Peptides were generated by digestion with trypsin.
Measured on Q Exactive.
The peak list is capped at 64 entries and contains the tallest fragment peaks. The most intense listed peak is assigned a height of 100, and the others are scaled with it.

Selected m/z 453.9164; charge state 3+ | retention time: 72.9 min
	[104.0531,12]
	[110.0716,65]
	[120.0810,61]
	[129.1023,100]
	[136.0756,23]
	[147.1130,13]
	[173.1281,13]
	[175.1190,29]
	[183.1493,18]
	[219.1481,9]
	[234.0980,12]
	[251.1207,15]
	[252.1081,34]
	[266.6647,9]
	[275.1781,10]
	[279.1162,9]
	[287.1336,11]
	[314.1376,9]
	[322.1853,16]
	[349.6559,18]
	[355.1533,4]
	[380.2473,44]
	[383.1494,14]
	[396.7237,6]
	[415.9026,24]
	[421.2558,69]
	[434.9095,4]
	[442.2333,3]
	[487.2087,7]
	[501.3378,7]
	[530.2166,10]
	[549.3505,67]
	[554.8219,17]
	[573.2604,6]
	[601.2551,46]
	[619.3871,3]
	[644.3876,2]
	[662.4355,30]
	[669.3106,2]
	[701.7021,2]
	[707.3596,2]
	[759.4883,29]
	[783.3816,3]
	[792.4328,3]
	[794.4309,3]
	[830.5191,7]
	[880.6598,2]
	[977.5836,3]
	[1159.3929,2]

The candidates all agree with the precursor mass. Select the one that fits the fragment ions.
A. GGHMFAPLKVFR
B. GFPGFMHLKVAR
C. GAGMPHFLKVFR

A

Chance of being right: 0.99
Labelled peaks: 104.0531 [Imm-M]; 110.0716 [Imm-H]; 120.0810 [Imm-F]; 175.1190 [y1]; 234.0980 [b3-H2O]; 251.1207 [int MF-CO]; 252.1081 [b3]; 266.6647 [y4-NH3++]; 275.1781 [y4++]; 279.1162 [int MF]; 322.1853 [y2]; 349.6559 [b7++]; 355.1533 [a4]; 380.2473 [y6++]; 383.1494 [b4]; 415.9026 [y10+++]; 421.2558 [y3]; 434.9095 [y11+++]; 487.2087 [int HMFA]; 530.2166 [b5]; 549.3505 [y4]; 554.8219 [y9++]; 573.2604 [a6]; 601.2551 [b6]; 662.4355 [y5]; 759.4883 [y6]; 830.5191 [y7]; 977.5836 [y8]